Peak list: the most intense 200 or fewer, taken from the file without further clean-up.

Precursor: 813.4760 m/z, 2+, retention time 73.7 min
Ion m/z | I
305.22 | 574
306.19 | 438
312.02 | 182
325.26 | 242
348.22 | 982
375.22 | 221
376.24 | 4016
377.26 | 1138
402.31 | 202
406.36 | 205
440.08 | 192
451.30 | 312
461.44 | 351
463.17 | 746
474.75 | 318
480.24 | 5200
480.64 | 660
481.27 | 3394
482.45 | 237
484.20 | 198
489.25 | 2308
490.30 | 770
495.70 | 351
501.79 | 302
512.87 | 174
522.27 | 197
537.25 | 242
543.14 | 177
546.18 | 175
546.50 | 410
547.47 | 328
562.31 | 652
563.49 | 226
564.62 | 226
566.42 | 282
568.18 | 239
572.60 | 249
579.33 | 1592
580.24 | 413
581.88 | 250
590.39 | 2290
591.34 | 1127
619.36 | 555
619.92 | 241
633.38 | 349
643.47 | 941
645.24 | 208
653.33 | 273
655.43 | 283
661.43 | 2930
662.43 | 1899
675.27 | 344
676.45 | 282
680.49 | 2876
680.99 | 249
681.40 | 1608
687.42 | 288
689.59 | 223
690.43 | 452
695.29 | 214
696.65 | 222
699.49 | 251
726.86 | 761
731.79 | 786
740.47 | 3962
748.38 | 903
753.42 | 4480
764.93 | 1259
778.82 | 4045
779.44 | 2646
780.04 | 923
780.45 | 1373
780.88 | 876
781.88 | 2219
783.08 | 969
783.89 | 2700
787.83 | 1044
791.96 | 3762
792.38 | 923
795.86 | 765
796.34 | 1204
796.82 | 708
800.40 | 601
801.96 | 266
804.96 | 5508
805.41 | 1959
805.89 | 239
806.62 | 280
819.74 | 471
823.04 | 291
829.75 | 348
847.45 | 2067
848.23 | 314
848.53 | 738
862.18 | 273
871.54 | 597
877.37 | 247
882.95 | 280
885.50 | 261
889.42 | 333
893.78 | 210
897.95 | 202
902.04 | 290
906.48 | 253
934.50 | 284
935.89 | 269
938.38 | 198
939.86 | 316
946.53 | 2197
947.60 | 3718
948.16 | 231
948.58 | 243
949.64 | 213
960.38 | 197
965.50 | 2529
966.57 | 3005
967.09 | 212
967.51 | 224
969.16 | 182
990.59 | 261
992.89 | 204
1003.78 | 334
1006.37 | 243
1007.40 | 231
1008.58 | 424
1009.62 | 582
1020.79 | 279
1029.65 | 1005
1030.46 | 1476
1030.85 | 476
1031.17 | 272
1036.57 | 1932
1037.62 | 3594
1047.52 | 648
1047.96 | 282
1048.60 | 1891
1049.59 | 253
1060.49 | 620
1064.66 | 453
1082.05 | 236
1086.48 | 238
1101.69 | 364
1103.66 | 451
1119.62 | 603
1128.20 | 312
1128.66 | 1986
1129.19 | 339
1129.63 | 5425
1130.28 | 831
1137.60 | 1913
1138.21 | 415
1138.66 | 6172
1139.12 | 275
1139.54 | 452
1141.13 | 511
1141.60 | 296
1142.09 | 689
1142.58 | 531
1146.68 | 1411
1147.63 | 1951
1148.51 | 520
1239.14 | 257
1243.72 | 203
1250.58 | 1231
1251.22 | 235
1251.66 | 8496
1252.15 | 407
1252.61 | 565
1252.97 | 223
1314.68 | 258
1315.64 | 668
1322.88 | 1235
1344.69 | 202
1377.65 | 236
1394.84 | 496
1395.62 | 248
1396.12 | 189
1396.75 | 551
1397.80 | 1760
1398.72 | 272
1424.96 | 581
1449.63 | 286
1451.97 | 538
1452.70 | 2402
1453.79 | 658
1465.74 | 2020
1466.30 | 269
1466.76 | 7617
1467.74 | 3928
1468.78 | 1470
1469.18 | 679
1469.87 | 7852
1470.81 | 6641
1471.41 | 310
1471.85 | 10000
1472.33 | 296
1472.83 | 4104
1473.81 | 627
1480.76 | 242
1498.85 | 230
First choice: (tmtpro)-ALTAWVTVPAHR [confident]
Modified residues: a TMTpro tag on the N-terminus | Theoretical neutral mass: 1624.9374 Da | Precursor error: +0.0 ppm | Cleavages seen: 10 of 11 | Measured neutral mass: 1624.937 Da
What each peak is: y4+ = 480.24 | y5+ = 579.33 | y6+ = 680.49 | y7+ = 779.44 | y8+ = 965.50 | y9+ = 1036.57 | y10+ = 1137.60 | y11+ = 1250.58 | b1+ = 376.24 | b2+ = 489.25 | b3+ = 590.39 | b4+ = 661.43 | b5+ = 847.45 | b6+ = 946.53 | b7+ = 1047.52 | b8+ = 1146.68 | b9+ = 1243.72 | b10+ = 1314.68 | y10-H2O+ = 1119.62 | b4-H2O+ = 643.47 | b7-H2O+ = 1029.65 | b8-H2O+ = 1128.66 | a1+ = 348.22 | a4+ = 633.38 | b1+ M+1 = 377.26 | b2+ M+1 = 490.30 | y5+ M+1 = 580.24 | b3+ M+1 = 591.34

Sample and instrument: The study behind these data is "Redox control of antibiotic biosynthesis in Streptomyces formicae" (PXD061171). This sample is of Streptomyces formicae origin. Sample details: material: whole-cell biomass; medium: SFM agar; time: 5 days growth. Cleaved with trypsin. Fragmentation by CID; spectra measured on Orbitrap Eclipse. Fragments were measured at unit resolution, so match them within 0.5 m/z.